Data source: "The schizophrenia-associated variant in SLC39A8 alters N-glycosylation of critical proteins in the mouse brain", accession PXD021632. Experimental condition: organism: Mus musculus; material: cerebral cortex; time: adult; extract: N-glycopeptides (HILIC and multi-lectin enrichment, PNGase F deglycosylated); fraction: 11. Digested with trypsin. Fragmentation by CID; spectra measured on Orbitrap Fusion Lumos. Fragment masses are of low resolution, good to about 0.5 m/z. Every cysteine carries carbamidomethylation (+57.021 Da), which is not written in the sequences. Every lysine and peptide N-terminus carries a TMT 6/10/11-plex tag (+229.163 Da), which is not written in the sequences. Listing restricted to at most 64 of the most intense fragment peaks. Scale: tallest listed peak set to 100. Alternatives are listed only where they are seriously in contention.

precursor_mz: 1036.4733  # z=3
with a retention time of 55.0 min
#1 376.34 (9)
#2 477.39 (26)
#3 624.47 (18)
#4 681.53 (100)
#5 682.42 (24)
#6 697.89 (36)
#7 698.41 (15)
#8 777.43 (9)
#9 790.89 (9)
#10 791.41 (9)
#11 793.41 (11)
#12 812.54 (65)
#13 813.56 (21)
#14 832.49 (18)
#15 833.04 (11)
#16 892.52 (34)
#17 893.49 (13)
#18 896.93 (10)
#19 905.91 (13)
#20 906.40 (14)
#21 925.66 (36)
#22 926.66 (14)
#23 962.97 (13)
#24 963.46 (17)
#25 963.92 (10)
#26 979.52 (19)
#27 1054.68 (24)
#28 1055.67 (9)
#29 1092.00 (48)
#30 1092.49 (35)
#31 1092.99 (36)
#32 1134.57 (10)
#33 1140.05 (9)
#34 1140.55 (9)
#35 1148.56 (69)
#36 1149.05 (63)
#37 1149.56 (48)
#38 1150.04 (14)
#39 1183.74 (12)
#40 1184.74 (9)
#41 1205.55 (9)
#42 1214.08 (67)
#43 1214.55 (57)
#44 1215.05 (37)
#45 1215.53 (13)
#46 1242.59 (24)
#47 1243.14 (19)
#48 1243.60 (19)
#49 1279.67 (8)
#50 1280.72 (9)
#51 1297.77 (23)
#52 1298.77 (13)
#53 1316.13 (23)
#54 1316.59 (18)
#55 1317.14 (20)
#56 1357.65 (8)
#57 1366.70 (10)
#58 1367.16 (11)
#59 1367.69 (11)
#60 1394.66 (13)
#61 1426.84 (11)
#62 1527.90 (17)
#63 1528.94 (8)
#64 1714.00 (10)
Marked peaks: 681.53 (y_4); 1148.56 (b_16^2+); 1214.08 (b_17^2+); 812.54 (y_5); 1092.00 (b_15^2+); 697.89 (b_9^2+); 925.66 (y_6); 892.52 (b_5); 477.39 (y_2); 682.42 (y_4 isotope); 1242.59 (b_18^2+); 1054.68 (y_7); 1297.77 (y_9); 1316.13 (b_19^2+); 813.56 (y_5 isotope); 979.52 (b_6); 832.49 (b_11-H2O^2+); 624.47 (y_3); 1527.90 (y_11); 926.66 (y_6 isotope); 962.97 (b_13^2+); 1298.77 (y_9 isotope); 893.49 (b_5 isotope); 1394.66 (b_9); 1183.74 (y_8); 1426.84 (y_10); 793.41 (b_4); 1714.00 (y_12); 896.93 (b_12-H2O^2+); 1366.70 (b_20^2+ or a_9); 1055.67 (y_7 isotope); 376.34 (y_1); 1280.72 (y_9-NH3); 790.89 (b_10^2+); 1184.74 (y_8 isotope); 1528.94 (y_11 isotope); 1357.65 (b_20-H2O^2+); 1279.67 (b_8 or y_19^2+)
First choice: CCGWVSHYN[+0.9840]WTENEELMGFTK
Probability correct: 95%
Modifications: deamidation on N9
Formula: C132[13C]8H201N31[15N]2O41S3
Calculated monoisotopic mass: 3106.4029 Da
Share of listed intensity explained: 62%
Residues whose order the peaks leave open: C1-W4, H7-N9